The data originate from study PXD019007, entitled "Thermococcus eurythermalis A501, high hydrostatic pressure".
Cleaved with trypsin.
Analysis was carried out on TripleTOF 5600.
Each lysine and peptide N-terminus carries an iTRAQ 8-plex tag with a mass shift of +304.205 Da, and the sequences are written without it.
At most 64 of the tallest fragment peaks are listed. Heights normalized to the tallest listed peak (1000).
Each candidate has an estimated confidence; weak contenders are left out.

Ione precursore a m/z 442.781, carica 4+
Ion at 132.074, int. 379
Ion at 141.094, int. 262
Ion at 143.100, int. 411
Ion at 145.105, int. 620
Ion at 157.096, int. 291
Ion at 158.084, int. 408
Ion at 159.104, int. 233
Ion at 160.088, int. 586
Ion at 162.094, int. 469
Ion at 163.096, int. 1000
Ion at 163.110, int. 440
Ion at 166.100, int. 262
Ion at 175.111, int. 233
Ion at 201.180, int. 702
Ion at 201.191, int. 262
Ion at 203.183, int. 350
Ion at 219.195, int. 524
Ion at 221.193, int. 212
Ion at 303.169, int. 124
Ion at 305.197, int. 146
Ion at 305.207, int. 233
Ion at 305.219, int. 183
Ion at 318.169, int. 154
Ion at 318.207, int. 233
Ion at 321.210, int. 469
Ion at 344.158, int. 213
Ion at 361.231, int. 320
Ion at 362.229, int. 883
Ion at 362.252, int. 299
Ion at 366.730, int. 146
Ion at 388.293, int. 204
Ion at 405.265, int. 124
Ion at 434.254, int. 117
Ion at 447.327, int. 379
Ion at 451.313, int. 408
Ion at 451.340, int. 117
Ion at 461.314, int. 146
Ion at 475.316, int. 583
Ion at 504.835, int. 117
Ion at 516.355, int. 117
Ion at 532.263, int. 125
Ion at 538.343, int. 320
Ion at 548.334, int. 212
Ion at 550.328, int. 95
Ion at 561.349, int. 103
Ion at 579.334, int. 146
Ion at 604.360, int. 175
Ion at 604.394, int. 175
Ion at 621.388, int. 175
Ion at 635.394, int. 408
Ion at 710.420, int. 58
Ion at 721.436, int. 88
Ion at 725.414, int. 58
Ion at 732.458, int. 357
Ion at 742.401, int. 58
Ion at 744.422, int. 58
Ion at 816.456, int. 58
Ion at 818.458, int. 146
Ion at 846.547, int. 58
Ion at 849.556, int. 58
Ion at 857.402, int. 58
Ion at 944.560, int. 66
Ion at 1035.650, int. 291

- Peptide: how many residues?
  It has 8 residues.

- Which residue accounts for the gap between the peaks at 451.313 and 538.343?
  Difference 87.030, in line with serine (S) (residue mass 87.032).

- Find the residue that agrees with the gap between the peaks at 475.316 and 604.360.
  The difference is 129.044, which corresponds to glutamate (E), residue mass 129.043.

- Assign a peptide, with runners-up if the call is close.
  GIEKPPSK
Estimated confidence: very strong, 99%

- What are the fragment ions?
  318.21,y_3²⁺
362.23,b_1
366.73,y_4²⁺
447.33,a_2
451.31,y_1
475.32,b_2
538.34,y_2
604.36,b_3
635.39,y_3
732.46,y_4